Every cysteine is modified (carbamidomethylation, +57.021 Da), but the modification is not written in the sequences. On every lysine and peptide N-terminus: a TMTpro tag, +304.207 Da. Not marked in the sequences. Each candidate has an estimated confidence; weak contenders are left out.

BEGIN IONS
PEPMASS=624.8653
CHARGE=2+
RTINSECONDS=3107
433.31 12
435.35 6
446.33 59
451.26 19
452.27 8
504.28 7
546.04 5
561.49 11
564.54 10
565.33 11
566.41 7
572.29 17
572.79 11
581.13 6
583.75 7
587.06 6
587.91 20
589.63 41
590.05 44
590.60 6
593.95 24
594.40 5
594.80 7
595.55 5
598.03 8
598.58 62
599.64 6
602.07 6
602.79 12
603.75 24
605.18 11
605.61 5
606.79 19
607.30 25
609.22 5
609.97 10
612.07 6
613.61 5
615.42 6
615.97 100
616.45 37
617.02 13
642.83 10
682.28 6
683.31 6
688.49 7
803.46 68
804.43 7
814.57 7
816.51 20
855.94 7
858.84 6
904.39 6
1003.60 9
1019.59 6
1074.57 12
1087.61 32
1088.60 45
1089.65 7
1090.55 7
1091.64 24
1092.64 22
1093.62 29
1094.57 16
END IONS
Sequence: QALADTVAR
Assignment confidence: 99%
Chemical formula: C47[13C]7H94N14[15N]2O17 | Calculated monoisotopic mass: 1247.7158 Da | Error: +0.2 ppm | Matched intensity: 29% | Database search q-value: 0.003 | From protein: Siderophore biosynthesis non-ribosomal peptide synthetase modules, Bacillibactin synthetase component F (KY5_0657c, A0A291Q2F5) | Stretches of unproven order: L3-A4
Fragment ions: 433.31: b1; 446.33: y4; 504.28: b2; 615.42: y6-NH3; 615.97: precursor-H2O++; 688.49: b4; 803.46: b5; 804.43: b5 13C; 816.51: y8; 904.39: b6; 1003.60: b7; 1074.57: b8

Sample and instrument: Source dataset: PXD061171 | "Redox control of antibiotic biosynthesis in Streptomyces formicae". The material is from Streptomyces formicae. The sample: material: whole-cell biomass; medium: SFM agar; time: 5 days growth. The sample was digested using trypsin. Acquisition: CID on Orbitrap Eclipse. Fragment tolerance: 0.5 m/z.